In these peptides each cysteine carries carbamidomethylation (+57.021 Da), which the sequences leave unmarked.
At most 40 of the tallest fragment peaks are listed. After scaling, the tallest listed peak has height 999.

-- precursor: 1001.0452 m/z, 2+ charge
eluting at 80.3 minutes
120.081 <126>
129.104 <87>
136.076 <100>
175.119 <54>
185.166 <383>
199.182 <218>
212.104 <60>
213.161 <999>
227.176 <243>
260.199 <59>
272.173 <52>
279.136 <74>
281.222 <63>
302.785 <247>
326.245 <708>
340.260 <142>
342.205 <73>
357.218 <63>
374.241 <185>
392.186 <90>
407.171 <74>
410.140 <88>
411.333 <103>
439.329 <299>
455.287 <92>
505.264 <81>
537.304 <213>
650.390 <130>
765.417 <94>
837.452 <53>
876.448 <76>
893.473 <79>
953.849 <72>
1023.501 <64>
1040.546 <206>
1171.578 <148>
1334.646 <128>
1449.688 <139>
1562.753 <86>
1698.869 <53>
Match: IVILLDYMFQDLYNLK
P(correct): 99%
Modified residues: none | Elemental formula: C96H149N19O25S | Monoisotopic mass: 2000.0693 Da | Mass error: +3.3 ppm | Bond coverage: 13 of 15 | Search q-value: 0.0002 | Measured neutral mass: 2000.076 Da | Order not shown by the fragments: I1-V2, L15-K16
Assignments:
imm F	120.081
y1-H2O+	129.104
imm Y	136.076
a2+	185.166
internal IL-CO	199.182
b2+	213.161
internal IL	227.176
y2+	260.199
b3+	326.245
internal ILL	340.260
internal LLD	342.205
y3-NH3+	357.218
y3+	374.241
internal LDY	392.186
internal DYM	410.140
a4+	411.333
b4+	439.329
internal ILLD	455.287
y4+	537.304
y5+	650.390
y6+	765.417
y7-NH3+	876.448
y7+	893.473
y8+	1040.546
y9+	1171.578
y10+	1334.646
y11+	1449.688
y12+	1562.753

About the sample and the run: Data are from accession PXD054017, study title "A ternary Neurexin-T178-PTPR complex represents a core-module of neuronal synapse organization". Species in the dataset: Mus musculus and Rattus norvegicus. Brain or neuron membrane fractions solubilized in CL-91, affinity-purified, run briefly on SDS-PAGE, lanes cut in two sections, in-gel trypsin digest; nanoLC C18, acetic acid/acetonitrile gradient, Orbitrap Elite (CID top10) or Q Exactive HF-X (HCD top25), positive mode. Digestion of the proteins employed trypsin. Fragmentation: HCD.